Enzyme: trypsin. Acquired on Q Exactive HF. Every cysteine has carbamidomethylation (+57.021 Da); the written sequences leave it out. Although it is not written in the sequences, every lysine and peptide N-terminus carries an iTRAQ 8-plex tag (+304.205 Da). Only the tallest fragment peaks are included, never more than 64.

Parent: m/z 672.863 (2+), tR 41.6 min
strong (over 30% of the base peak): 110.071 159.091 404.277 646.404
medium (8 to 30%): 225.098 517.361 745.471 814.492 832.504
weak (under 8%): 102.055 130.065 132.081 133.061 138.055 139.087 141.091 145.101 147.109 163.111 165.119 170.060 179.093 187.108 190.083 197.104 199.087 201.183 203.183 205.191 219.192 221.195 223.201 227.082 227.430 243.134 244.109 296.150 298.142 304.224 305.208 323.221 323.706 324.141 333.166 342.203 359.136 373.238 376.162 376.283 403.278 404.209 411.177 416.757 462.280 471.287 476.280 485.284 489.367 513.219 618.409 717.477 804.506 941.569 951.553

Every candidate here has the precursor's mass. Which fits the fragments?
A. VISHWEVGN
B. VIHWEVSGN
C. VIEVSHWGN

C. Matched b and y fragment ions: 4 for A, 5 for B and 10 for C.

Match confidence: confident
Assigned peaks: {"133.061": "y1+", "190.083": "y2+", "376.162": "y3+", "513.219": "y4+", "404.277": "b1+", "517.361": "b2+", "646.404": "b3+", "745.471": "b4+", "832.504": "b5+", "485.284": "b6++", "359.136": "y3-NH3+", "814.492": "b5-H2O+", "951.553": "b6-H2O+", "476.280": "b6-H2O++", "376.283": "a1+", "489.367": "a2+", "618.409": "a3+", "717.477": "a4+", "804.506": "a5+", "187.108": "int. VS", "197.104": "int. SH-CO", "225.098": "int. SH", "243.134": "int. IE", "244.109": "int. WG", "296.150": "int. HW-CO", "324.141": "int. HW", "342.203": "int. IEV", "411.177": "int. SHW", "102.055": "imm E", "110.071": "imm H", "159.091": "imm W"}